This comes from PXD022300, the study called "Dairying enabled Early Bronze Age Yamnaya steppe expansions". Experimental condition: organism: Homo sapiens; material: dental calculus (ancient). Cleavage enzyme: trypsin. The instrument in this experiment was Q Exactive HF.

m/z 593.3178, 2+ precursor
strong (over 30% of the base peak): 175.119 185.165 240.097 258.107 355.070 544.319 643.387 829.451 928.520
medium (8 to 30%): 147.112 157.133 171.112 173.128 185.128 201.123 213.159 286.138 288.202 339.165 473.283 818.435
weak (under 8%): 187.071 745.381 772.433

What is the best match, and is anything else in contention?
1. EQVGEVAANIR [0.99]

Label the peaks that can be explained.
int(VA) (171.112), y1 (175.119), int(GE) (187.071), b2-H2O (240.097), b2 (258.107), int(VGE) (286.138), y2 (288.202), b3-H2O (339.165), y4 (473.283), y5 (544.319), y6 (643.387), y7 (772.433), y8 (829.451), y9 (928.520)

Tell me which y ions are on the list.
y1, y2, y4, y5, y6, y7, y8 and y9.